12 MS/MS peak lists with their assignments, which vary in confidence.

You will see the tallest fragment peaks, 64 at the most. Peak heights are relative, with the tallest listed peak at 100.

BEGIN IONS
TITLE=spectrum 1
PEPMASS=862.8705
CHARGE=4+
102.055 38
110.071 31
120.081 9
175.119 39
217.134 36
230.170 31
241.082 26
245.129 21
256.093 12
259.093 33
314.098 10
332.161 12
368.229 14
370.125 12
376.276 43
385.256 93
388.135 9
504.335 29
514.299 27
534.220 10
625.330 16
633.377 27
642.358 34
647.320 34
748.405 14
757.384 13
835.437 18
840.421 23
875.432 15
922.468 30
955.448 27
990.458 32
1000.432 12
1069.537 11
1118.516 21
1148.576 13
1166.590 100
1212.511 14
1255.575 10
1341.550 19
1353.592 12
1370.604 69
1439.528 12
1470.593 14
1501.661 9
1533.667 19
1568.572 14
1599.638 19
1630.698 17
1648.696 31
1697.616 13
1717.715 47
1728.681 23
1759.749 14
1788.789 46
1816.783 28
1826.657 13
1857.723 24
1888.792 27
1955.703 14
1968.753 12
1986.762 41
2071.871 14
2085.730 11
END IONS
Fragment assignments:
m/z 1166.590: y_8
m/z 376.276: y_1
m/z 1986.762: b_15-98
m/z 102.055: immonium E
m/z 230.170: whole tag
m/z 922.468: y_6
m/z 504.335: y_2
m/z 633.377: y_3
m/z 1857.723: b_14-98
m/z 1728.681: b_13-98
m/z 1341.550: b_10-98
m/z 1599.638: b_12-98
m/z 835.437: y_5
m/z 1470.593: b_11-98
m/z 748.405: y_4
m/z 1955.703: b_14
m/z 1212.511: b_9-98
m/z 1568.572: b_11
m/z 1697.616: b_12
m/z 1148.576: y_8-18
m/z 1826.657: b_13
m/z 1000.432: b_7
m/z 332.161: int PFS
m/z 370.125: int EEE-18
m/z 1439.528: b_10
m/z 1069.537: y_7
m/z 534.220: int PFSSD
m/z 388.135: int EEE
m/z 120.081: immonium F
Putative peptide: (+229.16)-RSSTS(+79.97)GDT(+79.97)EEEEEEEVVPFSSDEQK(+229.16) (doubtful); (+229.16)-RSS(+79.97)TSGDT(+79.97)EEEEEEEVVPFSSDEQK(+229.16) (doubtful); (+229.16)-RS(+79.97)STSGDT(+79.97)EEEEEEEVVPFSSDEQK(+229.16) (doubtful); (+229.16)-RSST(+79.97)SGDT(+79.97)EEEEEEEVVPFSSDEQK(+229.16) (doubtful)

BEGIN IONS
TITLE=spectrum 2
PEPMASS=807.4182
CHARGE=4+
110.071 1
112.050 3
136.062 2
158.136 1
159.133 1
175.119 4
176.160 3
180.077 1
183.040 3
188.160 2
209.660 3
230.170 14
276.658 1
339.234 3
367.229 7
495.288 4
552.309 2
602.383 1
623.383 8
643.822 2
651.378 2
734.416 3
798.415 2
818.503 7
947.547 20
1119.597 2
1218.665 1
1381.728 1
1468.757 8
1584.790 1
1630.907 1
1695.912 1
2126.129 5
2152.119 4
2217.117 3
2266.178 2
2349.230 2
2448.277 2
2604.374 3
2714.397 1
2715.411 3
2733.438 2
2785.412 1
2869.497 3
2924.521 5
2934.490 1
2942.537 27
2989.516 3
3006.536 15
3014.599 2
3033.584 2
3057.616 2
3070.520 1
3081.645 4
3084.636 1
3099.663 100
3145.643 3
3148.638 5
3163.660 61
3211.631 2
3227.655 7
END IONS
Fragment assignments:
m/z 947.547: y_6
m/z 230.170: whole tag
m/z 623.383: a_4
m/z 1468.757: y_11
m/z 818.503: y_5
m/z 367.229: b_1
m/z 2126.129: y_15
m/z 495.288: b_2
m/z 175.119: y_1
m/z 339.234: a_1
m/z 734.416: b_5-64
m/z 1119.597: y_8
m/z 798.415: b_5
m/z 2266.178: y_17-64
m/z 552.309: b_3
m/z 651.378: b_4
m/z 1218.665: y_9
m/z 276.658: b_3^2+
m/z 110.071: immonium H
m/z 1381.728: y_10
m/z 602.383: y_3-17
Putative peptide: (+229.16)-HQGVM(+15.99)VGM(+15.99)GQK(+229.16)DSYVGDEAQSK(+229.16)R (confident)
Error: -1.3 ppm; Explained intensity: 26%

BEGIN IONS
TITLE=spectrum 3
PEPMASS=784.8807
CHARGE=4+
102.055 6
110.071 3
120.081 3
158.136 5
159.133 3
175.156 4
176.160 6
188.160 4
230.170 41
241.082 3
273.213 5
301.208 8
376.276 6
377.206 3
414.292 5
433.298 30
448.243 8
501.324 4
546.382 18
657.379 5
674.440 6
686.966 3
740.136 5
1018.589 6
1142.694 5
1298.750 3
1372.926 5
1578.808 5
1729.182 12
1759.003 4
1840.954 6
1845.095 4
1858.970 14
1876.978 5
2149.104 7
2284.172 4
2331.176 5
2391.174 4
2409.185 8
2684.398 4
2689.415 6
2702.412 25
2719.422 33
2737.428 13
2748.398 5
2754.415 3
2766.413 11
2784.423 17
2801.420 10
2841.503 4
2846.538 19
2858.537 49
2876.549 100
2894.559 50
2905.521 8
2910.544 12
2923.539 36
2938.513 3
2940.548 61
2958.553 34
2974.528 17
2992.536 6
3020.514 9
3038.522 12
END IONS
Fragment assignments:
m/z 230.170: whole tag
m/z 433.298: y_2
m/z 546.382: y_3
m/z 301.208: b_1
m/z 674.440: y_4
m/z 376.276: y_1
m/z 1018.589: y_7-64
m/z 414.292: b_2
m/z 1578.808: y_12-64
m/z 273.213: a_1
m/z 657.379: b_5-98
m/z 1142.694: b_7-98
m/z 501.324: b_3
m/z 2284.172: y_16-98
m/z 120.081: immonium F
Putative peptide: (+229.16)-ALSS(+79.97)SK(+229.16)QSS(+79.97)SSRDDNM(+15.99)FQIGK(+229.16) (doubtful); (+229.16)-ALSSS(+79.97)K(+229.16)QSS(+79.97)SSRDDNM(+15.99)FQIGK(+229.16) (doubtful); (+229.16)-ALSSS(+79.97)K(+229.16)QS(+79.97)SSSRDDNM(+15.99)FQIGK(+229.16) (doubtful); (+229.16)-ALSS(+79.97)SK(+229.16)QS(+79.97)SSSRDDNM(+15.99)FQIGK(+229.16) (doubtful)

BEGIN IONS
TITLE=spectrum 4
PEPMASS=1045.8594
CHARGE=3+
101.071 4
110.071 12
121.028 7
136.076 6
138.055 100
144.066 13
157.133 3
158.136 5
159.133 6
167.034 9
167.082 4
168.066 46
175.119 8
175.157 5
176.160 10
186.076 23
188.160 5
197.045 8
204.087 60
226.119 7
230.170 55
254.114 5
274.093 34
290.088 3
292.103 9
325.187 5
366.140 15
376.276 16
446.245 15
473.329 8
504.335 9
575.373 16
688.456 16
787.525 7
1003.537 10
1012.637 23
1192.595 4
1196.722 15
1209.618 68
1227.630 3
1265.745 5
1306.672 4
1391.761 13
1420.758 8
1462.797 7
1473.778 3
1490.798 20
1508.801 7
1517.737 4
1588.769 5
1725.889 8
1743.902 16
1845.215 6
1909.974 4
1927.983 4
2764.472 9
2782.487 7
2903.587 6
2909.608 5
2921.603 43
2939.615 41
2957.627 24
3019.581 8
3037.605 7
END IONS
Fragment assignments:
m/z 1209.618: b_9-98
m/z 230.170: whole tag
m/z 1012.637: y_7
m/z 1490.798: b_12-98
m/z 376.276: y_1
m/z 575.373: y_3
m/z 688.456: y_4
m/z 1196.722: y_9
m/z 446.245: b_2
m/z 110.071: immonium H
m/z 1003.537: b_7
m/z 504.335: y_2
m/z 787.525: y_5
m/z 1588.769: b_12
m/z 325.187: int PQV
m/z 1265.745: y_10-98
m/z 1517.737: b_11
m/z 1306.672: b_10-98
m/z 101.071: immonium Q
Putative peptide: (+229.16)-TDSQSVRHS(+79.97)PIAPSS(+79.97)PSPQVLAQK(+229.16) (leaning); (+229.16)-TDSQSVRHS(+79.97)PIAPS(+79.97)SPSPQVLAQK(+229.16) (doubtful); (+229.16)-TDSQSVRHSPIAPS(+79.97)S(+79.97)PSPQVLAQK(+229.16) (doubtful)

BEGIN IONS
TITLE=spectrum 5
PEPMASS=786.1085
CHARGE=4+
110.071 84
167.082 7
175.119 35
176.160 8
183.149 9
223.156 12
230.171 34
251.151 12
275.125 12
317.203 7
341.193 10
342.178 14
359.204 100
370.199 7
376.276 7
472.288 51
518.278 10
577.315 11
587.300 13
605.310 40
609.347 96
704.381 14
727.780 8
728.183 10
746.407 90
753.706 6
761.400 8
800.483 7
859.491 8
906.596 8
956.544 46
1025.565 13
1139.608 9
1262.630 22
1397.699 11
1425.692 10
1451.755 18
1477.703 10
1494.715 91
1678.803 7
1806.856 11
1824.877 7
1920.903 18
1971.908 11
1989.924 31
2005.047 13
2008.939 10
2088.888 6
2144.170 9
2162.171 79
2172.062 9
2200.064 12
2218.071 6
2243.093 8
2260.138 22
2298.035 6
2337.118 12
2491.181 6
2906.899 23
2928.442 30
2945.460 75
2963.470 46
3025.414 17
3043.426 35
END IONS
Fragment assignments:
m/z 359.204: y_3
m/z 609.347: y_5
m/z 1494.715: b_14-98
m/z 746.407: y_6
m/z 110.071: immonium H
m/z 472.288: y_4
m/z 956.544: y_8
m/z 605.310: b_5
m/z 175.119: y_1
m/z 230.171: whole tag
m/z 1262.630: b_12
m/z 1920.903: b_18-98
m/z 1451.755: y_13-98
m/z 704.381: b_6
m/z 342.178: y_3-17
m/z 587.300: b_5-18
m/z 1025.565: y_9-98
m/z 251.151: int IH
m/z 223.156: int IH-28
m/z 275.125: int HH
m/z 1397.699: a_13
m/z 577.315: a_5
m/z 1806.856: b_17-98
m/z 1425.692: b_13
m/z 341.193: y_3-18
m/z 518.278: b_4
m/z 1139.608: y_10-98
m/z 859.491: y_7
m/z 761.400: b_7
m/z 317.203: b_1
m/z 1678.803: b_16-98
m/z 2298.035: b_21-98
Putative peptide: (+229.16)-SGSGSVGNGSSRYS(+79.97)PSQNS(+79.97)PIHHIPSR (fairly confident)
Error: +0.6 ppm; Explained intensity: 63%

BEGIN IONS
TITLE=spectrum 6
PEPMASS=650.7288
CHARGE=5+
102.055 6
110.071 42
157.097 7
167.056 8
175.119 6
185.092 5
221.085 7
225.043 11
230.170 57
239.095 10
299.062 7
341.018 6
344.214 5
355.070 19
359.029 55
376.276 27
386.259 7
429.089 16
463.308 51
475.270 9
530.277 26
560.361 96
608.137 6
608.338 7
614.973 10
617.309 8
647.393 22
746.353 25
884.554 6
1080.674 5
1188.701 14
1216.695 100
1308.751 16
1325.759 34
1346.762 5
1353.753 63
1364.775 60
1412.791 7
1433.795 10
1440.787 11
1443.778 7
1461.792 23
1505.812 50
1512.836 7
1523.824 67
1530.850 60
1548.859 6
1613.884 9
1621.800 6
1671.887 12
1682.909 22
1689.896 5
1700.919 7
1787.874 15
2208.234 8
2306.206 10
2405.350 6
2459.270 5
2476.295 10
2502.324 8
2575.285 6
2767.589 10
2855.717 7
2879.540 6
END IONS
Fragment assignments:
m/z 1216.695: b_7
m/z 560.361: y_3
m/z 1523.824: b_10-98
m/z 1353.753: b_8
m/z 1530.850: y_12-98
m/z 1364.775: y_10
m/z 230.170: whole tag
m/z 463.308: y_2
m/z 110.071: immonium H
m/z 1325.759: a_8
m/z 376.276: y_1
m/z 530.277: b_3
m/z 746.353: b_5
m/z 647.393: y_4
m/z 1787.874: b_12-98
m/z 1188.701: a_7
m/z 1440.787: b_9
m/z 1433.795: y_11-98
m/z 617.309: b_4
m/z 1412.791: a_9
m/z 157.097: int SP-28
m/z 102.055: immonium E
m/z 1621.800: b_10
m/z 344.214: b_1
m/z 1346.762: y_10-18
m/z 185.092: int SP
Putative peptide: (+229.16)-NADSEIK(+229.16)HST(+79.97)PS(+79.97)PTRYSLSPSK(+229.16) (fairly confident)
Error: -0.4 ppm; Explained intensity: 66%

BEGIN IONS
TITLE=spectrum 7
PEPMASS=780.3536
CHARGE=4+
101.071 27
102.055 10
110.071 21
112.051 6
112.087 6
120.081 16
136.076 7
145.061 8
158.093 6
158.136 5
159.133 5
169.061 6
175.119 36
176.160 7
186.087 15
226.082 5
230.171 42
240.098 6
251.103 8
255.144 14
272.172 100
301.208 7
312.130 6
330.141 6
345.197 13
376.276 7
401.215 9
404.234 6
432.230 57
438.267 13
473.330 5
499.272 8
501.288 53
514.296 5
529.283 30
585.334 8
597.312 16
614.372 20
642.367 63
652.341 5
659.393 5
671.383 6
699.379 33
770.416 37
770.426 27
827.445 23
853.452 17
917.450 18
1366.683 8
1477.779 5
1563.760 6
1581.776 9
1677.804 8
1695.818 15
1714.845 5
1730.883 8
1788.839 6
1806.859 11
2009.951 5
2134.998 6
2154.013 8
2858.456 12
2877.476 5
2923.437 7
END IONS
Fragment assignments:
m/z 272.172: y_2
m/z 642.367: b_4
m/z 432.230: b_2
m/z 501.288: a_3
m/z 230.171: whole tag
m/z 175.119: y_1
m/z 529.283: b_3
m/z 101.071: immonium Q
m/z 770.426: b_5
m/z 827.445: b_6
m/z 614.372: a_4
m/z 186.087: int QG
m/z 255.144: y_2-17
m/z 345.197: b_1
m/z 102.055: immonium E
m/z 401.215: y_3
m/z 404.234: a_2
m/z 112.087: immonium R-17
m/z 158.093: y_1-17
m/z 514.296: y_4
Putative peptide: (+229.16)-DSPLQGS(+79.97)GQQNS(+79.97)QAGQRNSTSSIEPR (doubtful); (+229.16)-DSPLQGSGQQNSQAGQRNSTS(+79.97)S(+79.97)IEPR (doubtful); (+229.16)-DSPLQGS(+79.97)GQQNSQAGQRNSTSS(+79.97)IEPR (doubtful); (+229.16)-DSPLQGS(+79.97)GQQNSQAGQRNSTS(+79.97)SIEPR (doubtful)

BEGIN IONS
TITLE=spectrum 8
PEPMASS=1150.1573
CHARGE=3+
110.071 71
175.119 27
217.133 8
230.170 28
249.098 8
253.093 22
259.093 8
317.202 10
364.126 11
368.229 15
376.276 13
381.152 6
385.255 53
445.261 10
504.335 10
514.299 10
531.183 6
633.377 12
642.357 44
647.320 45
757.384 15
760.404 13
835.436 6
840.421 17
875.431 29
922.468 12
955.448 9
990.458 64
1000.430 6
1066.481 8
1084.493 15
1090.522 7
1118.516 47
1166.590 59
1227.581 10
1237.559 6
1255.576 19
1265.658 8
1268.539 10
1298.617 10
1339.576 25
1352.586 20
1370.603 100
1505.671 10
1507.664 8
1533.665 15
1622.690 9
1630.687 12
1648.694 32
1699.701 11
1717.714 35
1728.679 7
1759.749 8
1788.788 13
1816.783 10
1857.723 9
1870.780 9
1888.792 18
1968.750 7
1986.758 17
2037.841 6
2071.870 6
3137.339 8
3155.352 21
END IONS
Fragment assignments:
m/z 1166.590: y_8
m/z 230.170: whole tag
m/z 1986.758: b_15-98
m/z 376.276: y_1
m/z 633.377: y_3
m/z 922.468: y_6
m/z 504.335: y_2
m/z 1857.723: b_14-98
m/z 1265.658: y_9
m/z 1728.679: b_13-98
m/z 835.436: y_5
m/z 1000.430: b_7
Putative peptide: (+229.16)-RSSTS(+79.97)GDT(+79.97)EEEEEEEVVPFSSDEQK(+229.16) (doubtful); (+229.16)-RS(+79.97)STSGDT(+79.97)EEEEEEEVVPFSSDEQK(+229.16) (doubtful); (+229.16)-RSS(+79.97)TSGDT(+79.97)EEEEEEEVVPFSSDEQK(+229.16) (doubtful); (+229.16)-RSST(+79.97)SGDT(+79.97)EEEEEEEVVPFSSDEQK(+229.16) (doubtful)

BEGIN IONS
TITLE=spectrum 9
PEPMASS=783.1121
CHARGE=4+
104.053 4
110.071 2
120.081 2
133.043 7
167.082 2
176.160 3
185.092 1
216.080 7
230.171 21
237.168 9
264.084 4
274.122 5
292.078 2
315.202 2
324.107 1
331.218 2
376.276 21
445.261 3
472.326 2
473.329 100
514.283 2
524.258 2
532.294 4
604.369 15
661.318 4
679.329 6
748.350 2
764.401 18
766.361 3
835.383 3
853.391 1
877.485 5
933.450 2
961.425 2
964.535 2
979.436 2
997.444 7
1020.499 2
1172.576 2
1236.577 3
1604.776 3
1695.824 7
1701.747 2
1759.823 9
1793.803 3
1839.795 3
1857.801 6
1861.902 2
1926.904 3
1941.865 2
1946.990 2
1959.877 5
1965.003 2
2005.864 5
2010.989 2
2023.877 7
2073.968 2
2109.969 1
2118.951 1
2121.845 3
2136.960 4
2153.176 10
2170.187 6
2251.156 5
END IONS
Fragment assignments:
m/z 473.329: y_2
m/z 376.276: y_1
m/z 230.171: whole tag
m/z 764.401: y_4
m/z 604.369: y_3
m/z 237.168: y_2^2+
m/z 997.444: b_8
m/z 133.043: immonium C(cam)
m/z 679.329: b_4
m/z 1857.801: b_16-98
m/z 274.122: int IC(+57.02)
m/z 877.485: y_5
m/z 104.053: immonium M
m/z 532.294: b_3
m/z 661.318: b_4-18
m/z 264.084: int C(+57.02)M-28
m/z 766.361: b_5
m/z 2121.845: b_18-18
m/z 835.383: b_6-18
m/z 1236.577: b_11-98
m/z 445.261: b_2
m/z 331.218: b_1
m/z 292.078: int C(+57.02)M
m/z 1701.747: b_14
m/z 167.082: int PS-18
m/z 514.283: b_3-18
m/z 748.350: b_5-18
m/z 933.450: b_8-64
m/z 979.436: b_8-18
m/z 853.391: b_6
m/z 185.092: int PS
Putative peptide: (+229.16)-TNSM(+15.99)SSSGLGS(+79.97)PNRSS(+79.97)PSIIC(+57.02)MPK(+229.16) (leaning); (+229.16)-TNSM(+15.99)SSSGLGS(+79.97)PNRS(+79.97)SPSIIC(+57.02)MPK(+229.16) (doubtful)

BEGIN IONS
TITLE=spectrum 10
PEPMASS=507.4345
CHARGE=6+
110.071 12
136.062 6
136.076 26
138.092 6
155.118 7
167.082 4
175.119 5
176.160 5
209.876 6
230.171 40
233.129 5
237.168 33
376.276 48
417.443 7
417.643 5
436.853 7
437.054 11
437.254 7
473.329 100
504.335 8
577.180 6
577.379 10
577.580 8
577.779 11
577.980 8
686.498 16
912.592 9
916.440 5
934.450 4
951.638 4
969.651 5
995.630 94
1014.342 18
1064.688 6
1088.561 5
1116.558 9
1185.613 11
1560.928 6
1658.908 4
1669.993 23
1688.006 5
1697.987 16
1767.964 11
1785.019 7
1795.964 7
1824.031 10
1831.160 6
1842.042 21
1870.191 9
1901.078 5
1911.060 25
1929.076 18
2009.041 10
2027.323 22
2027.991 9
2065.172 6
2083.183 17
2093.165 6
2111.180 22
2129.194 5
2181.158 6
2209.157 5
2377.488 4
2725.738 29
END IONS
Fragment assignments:
m/z 473.329: y_2
m/z 995.630: b_5-98
m/z 376.276: y_1
m/z 230.171: whole tag
m/z 237.168: y_2^2+
m/z 136.076: immonium Y
m/z 1842.042: b_13-98
m/z 1929.076: b_14-98
m/z 1697.987: b_11-98
m/z 686.498: b_2
m/z 110.071: immonium H
m/z 1767.964: a_11
m/z 2009.041: b_14-18
m/z 912.592: b_4
m/z 1795.964: b_11
m/z 1785.019: b_12-98
m/z 1560.928: b_10-98
m/z 2209.157: b_16-98
m/z 1658.908: b_10
Putative peptide: (+229.16)-VK(+229.16)PET(+79.97)PPRQSHSGSIS(+79.97)PYPK(+229.16) (tentative); (+229.16)-VK(+229.16)PET(+79.97)PPRQSHSGS(+79.97)ISPYPK(+229.16) (doubtful); (+229.16)-VK(+229.16)PET(+79.97)PPRQSHSGSISPY(+79.97)PK(+229.16) (doubtful); (+229.16)-VK(+229.16)PETPPRQS(+79.97)HSGSIS(+79.97)PYPK(+229.16) (doubtful)

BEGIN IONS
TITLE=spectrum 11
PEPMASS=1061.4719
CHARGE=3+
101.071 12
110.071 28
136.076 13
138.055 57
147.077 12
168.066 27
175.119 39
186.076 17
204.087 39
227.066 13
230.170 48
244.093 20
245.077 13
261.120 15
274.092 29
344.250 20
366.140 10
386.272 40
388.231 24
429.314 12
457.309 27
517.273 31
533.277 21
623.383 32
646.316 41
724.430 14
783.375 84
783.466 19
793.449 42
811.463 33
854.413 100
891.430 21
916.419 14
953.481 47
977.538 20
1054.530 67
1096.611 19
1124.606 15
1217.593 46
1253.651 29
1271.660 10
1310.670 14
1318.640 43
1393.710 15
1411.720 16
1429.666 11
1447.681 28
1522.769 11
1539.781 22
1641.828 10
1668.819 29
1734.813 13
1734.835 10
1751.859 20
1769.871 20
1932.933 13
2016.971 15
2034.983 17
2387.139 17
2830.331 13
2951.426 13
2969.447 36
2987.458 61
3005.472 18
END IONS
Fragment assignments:
m/z 854.413: y_7
m/z 783.375: y_6
m/z 1054.530: y_9
m/z 230.170: whole tag
m/z 953.481: y_8
m/z 1217.593: y_10
m/z 1318.640: y_11
m/z 646.316: y_5
m/z 386.272: b_1
m/z 175.119: y_1
m/z 811.463: b_6-98
m/z 623.383: b_4-98
m/z 517.273: y_4
m/z 1447.681: y_12
m/z 110.071: immonium H
m/z 457.309: b_2
m/z 388.231: y_3
m/z 891.430: b_6-18
m/z 244.093: int EN
m/z 724.430: b_5-98
m/z 136.076: immonium Y
m/z 429.314: a_2
m/z 101.071: immonium Q
m/z 1429.666: y_12-18
m/z 1271.660: b_10-98
Putative peptide: (+229.16)-RAPS(+79.97)TSPSFEGT(+79.97)QETYTVAHEENVR (doubtful); (+229.16)-RAPSTS(+79.97)PSFEGT(+79.97)QETYTVAHEENVR (doubtful); (+229.16)-RAPST(+79.97)SPSFEGT(+79.97)QETYTVAHEENVR (doubtful); (+229.16)-RAPSTS(+79.97)PS(+79.97)FEGTQETYTVAHEENVR (doubtful)

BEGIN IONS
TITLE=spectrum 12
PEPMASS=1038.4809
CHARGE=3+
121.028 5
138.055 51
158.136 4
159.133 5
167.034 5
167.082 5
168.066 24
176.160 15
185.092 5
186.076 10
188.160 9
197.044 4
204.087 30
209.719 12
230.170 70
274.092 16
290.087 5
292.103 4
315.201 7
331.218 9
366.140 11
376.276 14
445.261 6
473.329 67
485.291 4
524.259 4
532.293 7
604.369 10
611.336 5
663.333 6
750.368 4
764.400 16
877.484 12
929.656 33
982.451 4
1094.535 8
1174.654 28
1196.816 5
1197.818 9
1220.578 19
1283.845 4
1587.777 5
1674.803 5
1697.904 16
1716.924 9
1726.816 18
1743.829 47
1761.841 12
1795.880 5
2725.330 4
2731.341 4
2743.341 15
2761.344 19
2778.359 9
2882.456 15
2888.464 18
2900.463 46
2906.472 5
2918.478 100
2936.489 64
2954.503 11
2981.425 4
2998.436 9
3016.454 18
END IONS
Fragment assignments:
m/z 230.170: whole tag
m/z 473.329: y_2
m/z 1174.654: y_8
m/z 1220.578: b_11-98
m/z 1697.904: y_13-98
m/z 764.400: y_4
m/z 376.276: y_1
m/z 877.484: y_5
m/z 604.369: y_3
m/z 331.218: b_1
m/z 1094.535: b_9
m/z 532.293: b_3
m/z 663.333: b_4
m/z 445.261: b_2
m/z 1795.880: y_13
m/z 1587.777: b_14-98
m/z 1674.803: b_15-98
m/z 750.368: b_5
Putative peptide: (+229.16)-TNSMSSSGLGS(+79.97)PNRSS(+79.97)PSIIC(+57.02)MPK(+229.16) (leaning); (+229.16)-TNSMSSSGLGS(+79.97)PNRS(+79.97)SPSIIC(+57.02)MPK(+229.16) (doubtful); (+229.16)-TNSMSS(+79.97)SGLGSPNRSS(+79.97)PSIIC(+57.02)MPK(+229.16) (doubtful)

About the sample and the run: Taxon: Homo sapiens. Peptides were generated by digestion with trypsin. Instrument of acquisition: Q Exactive HF-X. Peaks come from MaxQuant's processed lists, in which most multiply charged fragments are given as 1+.